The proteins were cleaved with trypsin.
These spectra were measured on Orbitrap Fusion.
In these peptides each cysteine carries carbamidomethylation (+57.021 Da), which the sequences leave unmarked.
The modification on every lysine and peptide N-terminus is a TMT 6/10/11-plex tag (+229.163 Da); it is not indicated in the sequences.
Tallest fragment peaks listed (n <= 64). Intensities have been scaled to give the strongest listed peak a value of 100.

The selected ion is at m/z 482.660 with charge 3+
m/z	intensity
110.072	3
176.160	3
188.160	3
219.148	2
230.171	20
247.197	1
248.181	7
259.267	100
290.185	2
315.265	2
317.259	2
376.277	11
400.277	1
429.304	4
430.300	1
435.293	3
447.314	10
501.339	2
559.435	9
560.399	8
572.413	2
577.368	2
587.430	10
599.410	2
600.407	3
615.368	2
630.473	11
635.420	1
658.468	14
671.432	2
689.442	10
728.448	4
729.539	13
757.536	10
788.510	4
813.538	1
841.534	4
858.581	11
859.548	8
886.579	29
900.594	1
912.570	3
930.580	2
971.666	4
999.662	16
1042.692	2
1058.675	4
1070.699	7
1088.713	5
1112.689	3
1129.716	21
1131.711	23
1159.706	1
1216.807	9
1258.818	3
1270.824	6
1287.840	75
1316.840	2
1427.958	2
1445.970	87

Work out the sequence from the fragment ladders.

Precursor m/z 482.660, charge 3+, neutral mass 1444.958 Da.

In the y series, reading runs from the C-terminus and begins at water plus a proton (19.018):
y1 376.277: +357.259 = K(+229.16)
y2 447.314: +71.037 = A
y3 560.399: +113.085 = L/I
y4 689.442: +129.043 = E
y5 788.510: +99.068 = V
y6 859.548: +71.038 = A
What remains between the final y ion and the whole peptide (MH+)? 586.42 = K(+229.16) with the terminal +229.16

b-ion series, N-terminus onward, starting at 1.007 (a proton):
b1 587.430: +586.423 = K(+229.16) with the terminal +229.16
b2 658.468: +71.038 = A
b3 757.536: +99.068 = V
b4 886.579: +129.043 = E
b5 999.662: +113.083 = L/I
b6 1070.699: +71.037 = A
From the final b ion to the whole peptide (MH+ minus water): 357.26 = K(+229.16)

The assignment is KAVELAK, and calculation gives its mass as 1444.959 Da. Caveat: nothing in these steps tells L from I.

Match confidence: 99%
Annotation: 1445.970: prec, 886.579: b4, 230.171: intact tag, 999.662: b5, 658.468: b2, 729.539: a3, 858.581: a4, 630.473: a2, 376.277: y1, 447.314: y2, 757.536: b3, 689.442: y4, 587.430: b1, 559.435: a1, 859.548: y6, 560.399: y3, 1070.699: b6, 788.510: y5, 429.304: y2-H2O, 971.666: a5, 841.534: y6-H2O, 671.432: y4-H2O